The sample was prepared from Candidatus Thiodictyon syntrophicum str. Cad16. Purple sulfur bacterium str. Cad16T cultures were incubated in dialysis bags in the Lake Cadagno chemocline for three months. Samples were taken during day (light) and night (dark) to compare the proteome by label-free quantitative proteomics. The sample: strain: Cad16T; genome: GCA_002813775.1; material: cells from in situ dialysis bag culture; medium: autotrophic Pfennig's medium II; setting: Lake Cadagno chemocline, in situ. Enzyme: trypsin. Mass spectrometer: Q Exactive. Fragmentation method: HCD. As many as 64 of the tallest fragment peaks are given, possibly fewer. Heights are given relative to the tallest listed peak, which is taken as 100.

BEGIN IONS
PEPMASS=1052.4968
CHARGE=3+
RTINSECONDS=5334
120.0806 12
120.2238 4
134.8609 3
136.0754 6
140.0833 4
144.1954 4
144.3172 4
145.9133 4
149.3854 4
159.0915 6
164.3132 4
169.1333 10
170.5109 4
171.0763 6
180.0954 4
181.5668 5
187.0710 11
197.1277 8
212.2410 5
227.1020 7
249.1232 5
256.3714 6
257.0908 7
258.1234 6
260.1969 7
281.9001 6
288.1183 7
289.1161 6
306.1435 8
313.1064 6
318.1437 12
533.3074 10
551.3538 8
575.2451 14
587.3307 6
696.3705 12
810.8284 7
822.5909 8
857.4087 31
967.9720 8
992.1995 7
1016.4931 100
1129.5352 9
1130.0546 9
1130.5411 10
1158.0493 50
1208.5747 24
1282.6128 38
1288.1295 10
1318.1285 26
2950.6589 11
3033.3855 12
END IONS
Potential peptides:
* GETSFAFTGPEPPYEHLNVEQEYSWLK (90%)
Modified residues: none
Molecular formula: C146H203N33O46
Precursor mass error: +4.0 ppm
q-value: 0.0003
Order not shown by the fragments: G1-E2, S4-F7, P10-E11, P13-E22, S24-W25, L26-K27
Fragment assignments:
- 120.0806: imm F
- 136.0754: imm Y
- 159.0915: imm W
- 187.0710: b2
- 227.1020: int PE
- 249.1232: int FT
- 260.1969: y2
- 288.1183: b3
- 306.1435: int SFA
- 533.3074: y4
- 575.2451: b6-H2O
- 696.3705: y5
- 967.9720: y15(2+)
- 1016.4931: y16(2+)
- 1129.5352: y18(2+)
- 1158.0493: y19(2+)
- 1208.5747: y20(2+)